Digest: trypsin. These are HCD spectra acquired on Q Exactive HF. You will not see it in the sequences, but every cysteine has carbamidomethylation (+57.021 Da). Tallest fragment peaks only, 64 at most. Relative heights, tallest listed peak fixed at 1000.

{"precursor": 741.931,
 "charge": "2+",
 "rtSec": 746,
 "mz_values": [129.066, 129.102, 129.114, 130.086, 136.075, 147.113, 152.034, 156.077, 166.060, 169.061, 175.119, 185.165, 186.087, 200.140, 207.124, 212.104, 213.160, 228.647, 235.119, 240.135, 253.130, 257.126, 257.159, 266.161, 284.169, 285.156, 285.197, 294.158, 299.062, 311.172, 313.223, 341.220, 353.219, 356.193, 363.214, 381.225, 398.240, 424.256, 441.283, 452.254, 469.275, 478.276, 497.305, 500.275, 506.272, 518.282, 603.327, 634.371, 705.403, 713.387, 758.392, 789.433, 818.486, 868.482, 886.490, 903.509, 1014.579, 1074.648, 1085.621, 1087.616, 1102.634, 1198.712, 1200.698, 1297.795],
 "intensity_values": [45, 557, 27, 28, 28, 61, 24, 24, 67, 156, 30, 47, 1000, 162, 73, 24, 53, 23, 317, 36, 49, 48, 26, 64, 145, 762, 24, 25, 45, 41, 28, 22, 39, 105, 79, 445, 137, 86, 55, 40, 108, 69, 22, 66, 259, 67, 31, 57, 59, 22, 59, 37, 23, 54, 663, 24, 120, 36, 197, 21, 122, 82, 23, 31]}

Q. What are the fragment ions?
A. 129.102: y(1)-H2O+, 130.086: y(1)-NH3+, 147.113: y(1)+, 169.061: b(2)-NH3+, 185.165: internal VL-CO, 186.087: b(2)+, 200.140: internal AK, 207.124: internal HP-CO, 213.160: internal VL, 235.119: internal HP, 257.159: a(3)+, 266.161: y(2)-H2O+, 284.169: y(2)+, 285.156: b(3)+, 313.223: internal LAK, 341.220: internal QVL, 363.214: y(3)-H2O+, 381.225: y(3)+, 398.240: b(4)+, 441.283: a(5)+, 452.254: b(5)-NH3+, 469.275: b(5)+, 500.275: y(4)-H2O+, 506.272: internal PGTIH, 518.282: y(4)+, 603.327: internal PGTIHP, 789.433: y(7)+, 868.482: y(8)-H2O+, 886.490: y(8)+, 1014.579: y(9)+, 1074.648: a(11)+, 1085.621: y(10)+, 1102.634: b(11)+, 1198.712: y(11)+, 1297.795: y(12)+

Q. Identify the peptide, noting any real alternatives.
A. GQVLAKPGTIHPHK, probability 0.99

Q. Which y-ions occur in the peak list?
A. y1, y2, y3, y4, y7, y8, y9, y10, y11 and y12.

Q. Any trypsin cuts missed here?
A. The peptide contains none.

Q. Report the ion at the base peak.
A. The signal at m/z 186.087 is annotated b(2)+: the first 2 residues (GQ), charge 1+.